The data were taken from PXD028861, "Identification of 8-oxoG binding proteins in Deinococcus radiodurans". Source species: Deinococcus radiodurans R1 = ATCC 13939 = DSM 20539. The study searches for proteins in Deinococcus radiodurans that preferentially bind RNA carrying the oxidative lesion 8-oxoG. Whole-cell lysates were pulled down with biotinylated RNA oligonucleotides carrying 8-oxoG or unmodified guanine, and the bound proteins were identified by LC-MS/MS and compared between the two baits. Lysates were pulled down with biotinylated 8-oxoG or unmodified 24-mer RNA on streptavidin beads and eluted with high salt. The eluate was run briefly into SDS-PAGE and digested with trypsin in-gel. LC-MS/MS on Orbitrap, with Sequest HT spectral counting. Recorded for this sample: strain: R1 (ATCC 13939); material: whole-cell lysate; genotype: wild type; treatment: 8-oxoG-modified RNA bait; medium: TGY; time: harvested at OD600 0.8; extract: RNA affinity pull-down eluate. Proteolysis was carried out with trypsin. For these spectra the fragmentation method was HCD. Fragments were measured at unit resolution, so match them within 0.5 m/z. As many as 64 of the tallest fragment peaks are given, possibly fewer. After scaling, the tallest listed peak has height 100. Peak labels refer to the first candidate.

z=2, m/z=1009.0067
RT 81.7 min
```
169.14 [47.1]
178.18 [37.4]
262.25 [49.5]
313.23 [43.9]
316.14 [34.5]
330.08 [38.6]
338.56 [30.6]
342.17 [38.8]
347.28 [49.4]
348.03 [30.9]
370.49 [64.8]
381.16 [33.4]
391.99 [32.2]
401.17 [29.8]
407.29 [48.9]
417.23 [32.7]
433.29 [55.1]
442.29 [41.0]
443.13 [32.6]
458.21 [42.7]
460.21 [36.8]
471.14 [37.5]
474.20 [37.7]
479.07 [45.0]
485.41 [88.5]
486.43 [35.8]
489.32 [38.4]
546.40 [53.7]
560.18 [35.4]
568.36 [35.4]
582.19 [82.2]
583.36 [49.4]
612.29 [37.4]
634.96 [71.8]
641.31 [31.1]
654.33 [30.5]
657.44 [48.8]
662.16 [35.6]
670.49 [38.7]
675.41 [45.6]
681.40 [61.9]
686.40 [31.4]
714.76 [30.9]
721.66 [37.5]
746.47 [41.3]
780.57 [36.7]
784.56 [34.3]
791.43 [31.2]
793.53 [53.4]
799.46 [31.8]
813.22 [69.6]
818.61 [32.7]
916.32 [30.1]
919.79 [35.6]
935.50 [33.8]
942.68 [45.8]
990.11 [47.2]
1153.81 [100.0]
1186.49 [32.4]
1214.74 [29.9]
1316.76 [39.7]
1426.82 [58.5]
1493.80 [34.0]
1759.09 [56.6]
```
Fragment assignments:
ion	m/z
y4	485.41
y9	942.68
y11	1153.81
y12(2+)	634.96
y13(2+)	670.49
y14	1426.82
b3	313.23
b4	460.21
b4-H2O	442.29
y4 M+1	486.43
Assignment: IAQFMSADPNATADVPQLK (prob. 90%)
Theoretical neutral mass: 2015.9986 Da | Precursor error: +0.1 ppm | Share of listed intensity explained: 20% | Protein match: Uncharacterized protein DR_A0282 (DR_A0282, Q9RYM9) | Location: 27-45 | Species: Deinococcus radiodurans | Observed mass: 2015.999 Da